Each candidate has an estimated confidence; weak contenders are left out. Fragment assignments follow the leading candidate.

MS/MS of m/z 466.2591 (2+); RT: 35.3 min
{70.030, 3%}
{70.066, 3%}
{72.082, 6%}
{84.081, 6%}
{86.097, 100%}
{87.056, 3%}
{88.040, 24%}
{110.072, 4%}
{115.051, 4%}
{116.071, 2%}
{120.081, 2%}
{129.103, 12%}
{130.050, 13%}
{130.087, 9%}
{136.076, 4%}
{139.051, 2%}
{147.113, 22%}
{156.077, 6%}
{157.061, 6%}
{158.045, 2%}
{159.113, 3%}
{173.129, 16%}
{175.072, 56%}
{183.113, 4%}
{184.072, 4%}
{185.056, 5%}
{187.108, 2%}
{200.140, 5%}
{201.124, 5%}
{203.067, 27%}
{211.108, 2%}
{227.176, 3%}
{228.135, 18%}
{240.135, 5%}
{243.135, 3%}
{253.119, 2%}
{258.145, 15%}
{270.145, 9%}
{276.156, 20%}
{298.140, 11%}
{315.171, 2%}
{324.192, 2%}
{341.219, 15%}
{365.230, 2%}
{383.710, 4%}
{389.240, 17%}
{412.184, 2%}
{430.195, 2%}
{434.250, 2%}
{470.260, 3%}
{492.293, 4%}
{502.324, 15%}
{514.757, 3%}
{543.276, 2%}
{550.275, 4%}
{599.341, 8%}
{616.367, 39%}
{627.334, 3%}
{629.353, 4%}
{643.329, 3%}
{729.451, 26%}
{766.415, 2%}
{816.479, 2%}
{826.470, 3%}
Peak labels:
147.113: y1 +K
276.156: y2 +E
389.240: y3 +L
502.324: y4 +L
616.367: y5 +N
729.451: y6 +L
365.230: y6^2
816.479: y7 +S
203.067: b2 +DS
430.195: b4 +LN
543.276: b5 +L
129.103: y1-H2O
130.087: y1-NH3
258.145: y2-H2O
599.341: y5-NH3
185.056: b2-H2O
298.140: b3-H2O
412.184: b4-H2O
88.040: a1
175.072: a2
173.129: int(SL-CO)
183.113: int(SL-H2O)
200.140: int(LN-CO)
201.124: int(SL)
227.176: int(LL)
228.135: int(LN)
243.135: int(LE)
315.171: int(SLN)
341.219: int(LNL)
470.260: int(NLLE)
84.081: imm. K-NH3
86.097: imm. L/I
87.056: imm. N
Proposed sequence: DSLNLLEK [0.99]
Molecular formula: C40H70N10O15
Matched intensity: 81%
Backbone bonds with an ion: 7 of 7
Protein match: Glutathione hydrolase proenzyme (ggt, A0A6L9JMZ4)
Position in protein: 516-523
Protein's organism: Photorhabdus laumondii
Observed mass: 930.504 Da

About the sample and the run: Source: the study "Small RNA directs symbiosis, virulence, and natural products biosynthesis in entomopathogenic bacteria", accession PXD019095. Sample from Photorhabdus laumondii. Proteins were subjected to digestion with trypsin. Measured on Q Exactive.